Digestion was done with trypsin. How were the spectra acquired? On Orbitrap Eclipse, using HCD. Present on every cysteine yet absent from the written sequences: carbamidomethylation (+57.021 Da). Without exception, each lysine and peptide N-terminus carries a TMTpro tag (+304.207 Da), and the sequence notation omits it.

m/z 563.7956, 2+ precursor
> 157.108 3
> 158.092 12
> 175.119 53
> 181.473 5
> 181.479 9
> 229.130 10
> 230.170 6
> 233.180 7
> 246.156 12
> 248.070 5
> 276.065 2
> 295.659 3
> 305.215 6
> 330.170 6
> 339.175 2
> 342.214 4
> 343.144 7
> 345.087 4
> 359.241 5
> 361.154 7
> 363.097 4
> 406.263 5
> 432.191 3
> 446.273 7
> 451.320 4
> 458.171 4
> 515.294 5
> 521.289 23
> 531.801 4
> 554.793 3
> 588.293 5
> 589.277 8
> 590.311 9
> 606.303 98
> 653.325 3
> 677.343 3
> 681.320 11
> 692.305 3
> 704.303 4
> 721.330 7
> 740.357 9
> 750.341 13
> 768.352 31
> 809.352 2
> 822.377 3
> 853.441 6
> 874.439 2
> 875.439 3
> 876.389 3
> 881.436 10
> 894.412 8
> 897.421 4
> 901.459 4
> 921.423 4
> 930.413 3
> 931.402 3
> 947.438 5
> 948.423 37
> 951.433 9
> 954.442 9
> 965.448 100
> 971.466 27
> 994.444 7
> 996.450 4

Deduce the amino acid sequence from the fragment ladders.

The neutral mass is 1125.577 Da for the 2+ precursor at m/z 563.7956.

For the y series, read from the C-terminus and start from water plus a proton (19.018):
y1 175.119: +156.101 = R
y2 246.156: +71.037 = A
y3 359.241: +113.085 = L/I
y4 446.273: +87.032 = S
y5 606.303: +160.030 = C(+57.02)
y6 721.330: +115.027 = D
From the last y ion to the whole peptide (MH+): 405.25 = T with the terminal +304.21

b ions: N-terminus first, starting mass one proton (1.007):
b1 406.263: +405.256 = T with the terminal +304.21
b2 521.289: +115.026 = D
b3 681.320: +160.031 = C(+57.02)
b4 768.352: +87.032 = S
b5 881.436: +113.084 = L/I
Gap between the last b ion and the whole peptide (MH+, less water): 227.14 = a gap, perhaps A + R, or L/I + N, or Q + V

The peptide matched here is TDCSLAR; its mass is calculated as 1125.577 Da. Telling L from I takes more than these masses.

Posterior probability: 99%
Fragment assignments: 606.303 y5 | 175.119 y1 | 768.352 b4 | 521.289 b2 | 750.341 b4-H2O | 246.156 y2 | 158.092 y1-NH3 | 681.320 b3 | 229.130 y2-NH3 | 881.436 b5 | 740.357 a4 | 589.277 y5-NH3 | 446.273 y4 | 721.330 y6 | 361.154 int(CSL) | 343.144 int(CSL-H2O) | 305.215 cleaved tag | 853.441 a5 | 406.263 b1 | 248.070 int(CS) | 588.293 y5-H2O | 359.241 y3 | 363.097 int(DCS) | 342.214 y3-NH3 | 704.303 y6-NH3 | 345.087 int(DCS-H2O) | 432.191 int(CSLA) | 157.108 y1-H2O | 653.325 a3 | 554.793 prec-H2O++ | 276.065 int(DC)